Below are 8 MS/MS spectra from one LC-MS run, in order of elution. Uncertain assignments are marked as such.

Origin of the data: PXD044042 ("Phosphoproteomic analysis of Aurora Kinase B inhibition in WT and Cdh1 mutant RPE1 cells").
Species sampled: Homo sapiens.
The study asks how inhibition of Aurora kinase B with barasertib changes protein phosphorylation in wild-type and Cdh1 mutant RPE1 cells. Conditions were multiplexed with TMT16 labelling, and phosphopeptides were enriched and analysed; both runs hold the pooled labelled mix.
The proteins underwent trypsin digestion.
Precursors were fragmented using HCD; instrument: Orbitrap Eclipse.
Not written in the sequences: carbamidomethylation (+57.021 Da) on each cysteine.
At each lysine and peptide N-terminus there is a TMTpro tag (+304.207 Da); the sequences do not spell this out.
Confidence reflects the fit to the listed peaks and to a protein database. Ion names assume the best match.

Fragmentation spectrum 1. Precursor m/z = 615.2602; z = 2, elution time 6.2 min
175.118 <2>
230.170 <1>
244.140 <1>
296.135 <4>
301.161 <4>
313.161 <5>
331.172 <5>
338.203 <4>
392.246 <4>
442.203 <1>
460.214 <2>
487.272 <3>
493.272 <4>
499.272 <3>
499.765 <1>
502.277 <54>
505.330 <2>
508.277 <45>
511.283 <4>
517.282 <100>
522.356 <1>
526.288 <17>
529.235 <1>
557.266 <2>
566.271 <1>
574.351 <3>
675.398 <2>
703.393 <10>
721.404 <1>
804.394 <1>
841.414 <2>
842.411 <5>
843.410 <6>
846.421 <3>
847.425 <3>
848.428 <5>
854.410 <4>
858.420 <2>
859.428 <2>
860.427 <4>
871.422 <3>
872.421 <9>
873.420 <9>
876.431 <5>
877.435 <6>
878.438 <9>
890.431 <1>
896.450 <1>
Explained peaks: 175.118 y1, 392.246 b1, 505.330 b2, 244.140 y2-H3PO4, 331.172 y3-H3PO4, 460.214 y4-H3PO4, 574.351 b3-H3PO4, 703.393 b4-H3PO4, 566.271 precursor-H3PO4^2
Candidate sequences:
- SIS(ph)ESS(ph)R	0.75
- SIS(ph)ES(ph)SR	0.15
The doubt is over which residue is modified.

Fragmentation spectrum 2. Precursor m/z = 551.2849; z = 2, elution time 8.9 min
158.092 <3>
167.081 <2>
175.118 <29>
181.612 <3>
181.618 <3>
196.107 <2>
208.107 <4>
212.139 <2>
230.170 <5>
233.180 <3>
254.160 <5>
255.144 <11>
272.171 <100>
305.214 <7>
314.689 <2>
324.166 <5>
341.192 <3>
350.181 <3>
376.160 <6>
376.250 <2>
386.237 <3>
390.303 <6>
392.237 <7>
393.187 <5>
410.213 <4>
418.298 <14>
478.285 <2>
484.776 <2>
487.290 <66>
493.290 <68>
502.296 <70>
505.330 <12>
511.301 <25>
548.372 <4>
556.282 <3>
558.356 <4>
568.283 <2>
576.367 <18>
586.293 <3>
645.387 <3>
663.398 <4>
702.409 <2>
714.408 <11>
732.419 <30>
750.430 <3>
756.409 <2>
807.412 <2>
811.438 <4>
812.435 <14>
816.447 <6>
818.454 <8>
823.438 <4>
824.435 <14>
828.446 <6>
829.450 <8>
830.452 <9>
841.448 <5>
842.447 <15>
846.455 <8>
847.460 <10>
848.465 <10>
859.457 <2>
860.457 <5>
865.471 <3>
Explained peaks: 175.118 y1, 272.171 y2, 418.298 b1, 505.330 b2, 576.367 b3, 663.398 b4, 158.092 y1-NH3, 254.160 y2-H2O, 255.144 y2-NH3, 341.192 y3-H3PO4, 586.293 y6-H3PO4, 558.356 b3-H2O, 645.387 b4-H2O, 732.419 b5-H3PO4, 390.303 a1, 548.372 a3, 502.296 precursor-H3PO4^2, 305.214 intact tag
Candidate sequences:
- LSASS(ph)PR	0.50
- ISASS(ph)PR	0.50
The I/L forms fit the peaks equally well.

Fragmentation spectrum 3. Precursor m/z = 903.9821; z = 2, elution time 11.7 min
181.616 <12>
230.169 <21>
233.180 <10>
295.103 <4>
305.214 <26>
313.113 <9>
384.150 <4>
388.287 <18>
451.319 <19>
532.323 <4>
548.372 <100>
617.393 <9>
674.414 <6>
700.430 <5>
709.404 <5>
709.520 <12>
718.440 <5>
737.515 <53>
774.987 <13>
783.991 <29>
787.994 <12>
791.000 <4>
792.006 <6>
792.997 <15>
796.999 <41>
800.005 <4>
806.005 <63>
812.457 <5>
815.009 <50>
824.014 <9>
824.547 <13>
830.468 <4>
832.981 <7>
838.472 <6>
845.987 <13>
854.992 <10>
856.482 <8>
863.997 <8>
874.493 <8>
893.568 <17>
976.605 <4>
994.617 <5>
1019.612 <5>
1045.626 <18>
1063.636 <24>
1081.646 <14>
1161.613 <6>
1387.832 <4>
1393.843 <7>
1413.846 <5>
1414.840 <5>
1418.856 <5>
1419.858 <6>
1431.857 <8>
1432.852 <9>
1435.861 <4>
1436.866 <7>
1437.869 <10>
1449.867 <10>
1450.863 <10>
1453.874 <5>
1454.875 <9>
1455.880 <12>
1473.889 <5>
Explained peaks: 451.319 y1, 548.372 y2, 737.515 b1, 824.547 b2, 617.393 y3-H3PO4, 718.440 y4-H3PO4, 893.568 b3-H3PO4, 994.617 b4-H3PO4, 1161.613 b5-H3PO4, 709.520 a1, 854.992 precursor-H3PO4^2, 305.214 intact tag
Candidate sequences:
- KSS(ph)TS(ph)PK	0.95
Modified residues: phosphorylation on S3 and phosphorylation on S5
Share of listed intensity explained: 32%

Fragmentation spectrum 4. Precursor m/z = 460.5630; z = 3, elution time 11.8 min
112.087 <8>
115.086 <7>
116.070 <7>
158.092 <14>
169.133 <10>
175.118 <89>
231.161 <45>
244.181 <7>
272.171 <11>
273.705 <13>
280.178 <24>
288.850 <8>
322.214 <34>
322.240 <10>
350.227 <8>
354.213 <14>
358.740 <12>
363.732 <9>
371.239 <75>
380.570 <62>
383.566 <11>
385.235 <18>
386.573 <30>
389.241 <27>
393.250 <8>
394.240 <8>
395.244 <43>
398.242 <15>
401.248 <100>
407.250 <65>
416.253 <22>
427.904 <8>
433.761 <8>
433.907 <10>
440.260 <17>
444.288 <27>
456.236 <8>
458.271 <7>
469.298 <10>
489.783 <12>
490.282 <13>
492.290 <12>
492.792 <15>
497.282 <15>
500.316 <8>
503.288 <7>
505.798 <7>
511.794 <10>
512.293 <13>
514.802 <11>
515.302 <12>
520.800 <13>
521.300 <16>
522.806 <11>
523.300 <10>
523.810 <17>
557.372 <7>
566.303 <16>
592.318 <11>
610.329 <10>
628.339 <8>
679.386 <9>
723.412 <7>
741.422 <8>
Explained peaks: 175.118 y1, 371.239 y3, 231.161 b1^2, 158.092 y1-NH3, 354.213 y3-NH3, 440.260 y4-H3PO4, 557.372 b2-NH3, 322.214 b3-H3PO4^2, 456.236 b5-H3PO4^2, 427.904 precursor-H3PO4^3, 112.087 imm R-NH3
Candidate sequences:
- RLS(ph)TS(ph)PVR	0.80
- RLS(ph)T(ph)SPVR	0.15
- RLST(ph)S(ph)PVR	0.05
The doubt is over which residue is modified.

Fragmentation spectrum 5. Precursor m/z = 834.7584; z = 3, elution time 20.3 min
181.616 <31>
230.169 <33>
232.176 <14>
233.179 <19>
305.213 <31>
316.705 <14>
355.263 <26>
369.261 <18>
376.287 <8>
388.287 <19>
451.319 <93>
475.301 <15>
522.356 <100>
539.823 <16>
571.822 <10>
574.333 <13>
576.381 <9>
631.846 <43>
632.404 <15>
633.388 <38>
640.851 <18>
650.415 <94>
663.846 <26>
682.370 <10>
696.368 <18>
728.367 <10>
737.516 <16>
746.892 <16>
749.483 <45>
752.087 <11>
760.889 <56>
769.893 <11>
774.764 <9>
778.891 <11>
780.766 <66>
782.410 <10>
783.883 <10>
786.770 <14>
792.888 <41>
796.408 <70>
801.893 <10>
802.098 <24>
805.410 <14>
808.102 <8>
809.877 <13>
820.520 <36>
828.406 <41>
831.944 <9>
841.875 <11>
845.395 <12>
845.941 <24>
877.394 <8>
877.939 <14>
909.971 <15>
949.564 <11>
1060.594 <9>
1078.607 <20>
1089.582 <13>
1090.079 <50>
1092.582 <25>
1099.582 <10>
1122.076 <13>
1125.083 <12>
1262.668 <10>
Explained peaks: 451.319 y1, 522.356 y2, 650.415 y3, 749.483 y4, 820.520 y5, 949.564 y6, 1078.607 y7, 737.516 b1, 369.261 b1^2, 571.822 b4^2, 841.875 b8^2, 877.394 b9^2, 632.404 y3-H2O, 633.388 y3-NH3, 1060.594 y7-H2O, 663.846 b6-H3PO4^2, 728.367 b7-H3PO4^2, 792.888 b8-H3PO4^2, 828.406 b9-H3PO4^2, 877.939 b10-H3PO4^2, 802.098 precursor-H3PO4^3, 305.213 intact tag
Candidate sequences:
- KM(ox)EES(ph)DEEAVQAK	0.99
Modified residues: oxidation on M2 and phosphorylation on S5
Share of listed intensity explained: 46%

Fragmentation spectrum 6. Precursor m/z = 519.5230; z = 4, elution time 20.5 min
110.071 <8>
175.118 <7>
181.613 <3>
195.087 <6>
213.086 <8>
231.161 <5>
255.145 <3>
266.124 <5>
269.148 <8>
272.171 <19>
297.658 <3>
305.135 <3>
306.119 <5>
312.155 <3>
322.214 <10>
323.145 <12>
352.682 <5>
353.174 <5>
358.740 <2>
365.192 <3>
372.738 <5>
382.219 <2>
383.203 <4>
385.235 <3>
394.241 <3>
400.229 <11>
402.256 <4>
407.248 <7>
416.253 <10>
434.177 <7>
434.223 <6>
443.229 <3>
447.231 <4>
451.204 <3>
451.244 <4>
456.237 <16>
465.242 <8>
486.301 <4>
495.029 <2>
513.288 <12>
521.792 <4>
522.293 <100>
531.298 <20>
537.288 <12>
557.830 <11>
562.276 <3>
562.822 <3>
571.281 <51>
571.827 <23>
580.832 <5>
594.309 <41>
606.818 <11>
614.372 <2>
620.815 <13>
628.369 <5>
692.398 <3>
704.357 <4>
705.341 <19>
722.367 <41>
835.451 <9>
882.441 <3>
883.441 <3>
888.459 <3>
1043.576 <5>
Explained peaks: 175.118 y1, 272.171 y2, 400.229 y3, 537.288 y4, 269.148 y4^2, 594.309 y5, 297.658 y5^2, 722.367 y6, 835.451 y7, 231.161 b1^2, 465.242 b5^2, 571.281 b7^2, 620.815 b8^2, 255.145 y2-NH3, 382.219 y3-H2O, 383.203 y3-NH3, 705.341 y6-NH3, 353.174 y6-NH3^2, 322.214 b3-H3PO4^2, 372.738 b4-H3PO4^2, 416.253 b5-H3PO4^2, 456.237 b5-H2O^2, 1043.576 b7-H3PO4, 522.293 b7-H3PO4^2, 562.276 b7-H2O^2, 571.827 b8-H3PO4^2, 628.369 b9-H3PO4^2, 692.398 b10-H3PO4^2, 495.029 precursor-H3PO4^4, 195.087 int. GH, 213.086 int. PD, 266.124 int. HQ, 312.155 int. PDV, 323.145 int. QGH, 451.204 int. QGHQ, 110.071 imm H
Candidate sequences:
- RLS(ph)TSPDVIQGHQPR	0.90
- RLST(ph)SPDVIQGHQPR	0.05
The doubt is over which residue is modified.
Modified residues: phosphorylation on S3
Share of listed intensity explained: 77%

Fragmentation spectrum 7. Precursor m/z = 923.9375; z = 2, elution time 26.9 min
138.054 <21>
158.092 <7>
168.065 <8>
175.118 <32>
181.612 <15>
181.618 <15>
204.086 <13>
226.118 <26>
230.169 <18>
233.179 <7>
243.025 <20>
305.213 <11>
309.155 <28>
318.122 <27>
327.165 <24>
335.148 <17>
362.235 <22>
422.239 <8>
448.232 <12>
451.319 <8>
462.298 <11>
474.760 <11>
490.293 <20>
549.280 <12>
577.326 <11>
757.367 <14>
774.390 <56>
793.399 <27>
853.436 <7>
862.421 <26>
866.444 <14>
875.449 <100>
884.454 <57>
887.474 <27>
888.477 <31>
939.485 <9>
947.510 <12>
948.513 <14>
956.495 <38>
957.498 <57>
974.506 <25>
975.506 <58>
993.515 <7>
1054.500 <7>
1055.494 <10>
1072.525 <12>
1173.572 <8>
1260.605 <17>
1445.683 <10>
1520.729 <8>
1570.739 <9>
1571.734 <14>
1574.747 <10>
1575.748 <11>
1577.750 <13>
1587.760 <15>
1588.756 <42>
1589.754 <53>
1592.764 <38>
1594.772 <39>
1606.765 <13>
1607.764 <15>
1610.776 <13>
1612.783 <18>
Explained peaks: 175.118 y1, 335.148 y2, 448.232 y3, 549.280 y4, 774.390 y6, 887.474 y7, 362.235 b1, 490.293 b2, 577.326 b3, 793.399 b5, 158.092 y1-NH3, 318.122 y2-NH3, 757.367 y6-NH3, 956.495 y8-H3PO4, 862.421 b6-H3PO4, 975.506 b7-H3PO4, 462.298 a2, 309.155 int. PQT-H2O, 327.165 int. PQT, 305.213 intact tag
Candidate sequences:
- GQSTDS(ph)LPQTICR	0.98
Modified residues: phosphorylation on S6
Share of listed intensity explained: 35%

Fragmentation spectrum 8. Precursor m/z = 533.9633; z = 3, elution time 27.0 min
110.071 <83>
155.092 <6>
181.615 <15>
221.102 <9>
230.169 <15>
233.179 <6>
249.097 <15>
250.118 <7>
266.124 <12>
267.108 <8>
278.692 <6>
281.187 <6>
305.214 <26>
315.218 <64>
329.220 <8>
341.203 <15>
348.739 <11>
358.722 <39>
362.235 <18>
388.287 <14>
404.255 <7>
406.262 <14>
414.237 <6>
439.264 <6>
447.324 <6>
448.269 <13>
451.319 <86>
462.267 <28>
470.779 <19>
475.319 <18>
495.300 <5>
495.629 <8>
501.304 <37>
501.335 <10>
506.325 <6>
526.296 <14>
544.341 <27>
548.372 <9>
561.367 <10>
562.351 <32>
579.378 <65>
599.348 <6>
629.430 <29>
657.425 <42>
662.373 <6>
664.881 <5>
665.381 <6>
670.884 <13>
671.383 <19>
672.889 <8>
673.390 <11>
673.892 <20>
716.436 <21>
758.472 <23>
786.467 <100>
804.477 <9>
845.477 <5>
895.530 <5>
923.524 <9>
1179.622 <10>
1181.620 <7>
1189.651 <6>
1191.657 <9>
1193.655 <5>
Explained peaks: 451.319 y1, 579.378 y2, 716.436 y3, 358.722 y3^2, 845.477 y4, 362.235 b1, 475.319 b2, 561.367 y2-H2O, 562.351 y2-NH3, 414.237 y4-H2O^2, 470.779 y5-H2O^2, 544.341 b3-H3PO4, 657.425 b4-H3PO4, 786.467 b5-H3PO4, 923.524 b6-H3PO4, 462.267 b6-H3PO4^2, 526.296 b7-H3PO4^2, 447.324 a2, 501.304 precursor-H3PO4^3, 249.097 int. EH-H2O, 266.124 int. HQ, 267.108 int. EH, 110.071 imm H, 305.214 intact tag
Candidate sequences:
- GLS(ph)LEHQK	0.99
Modified residues: phosphorylation on S3
Share of listed intensity explained: 62%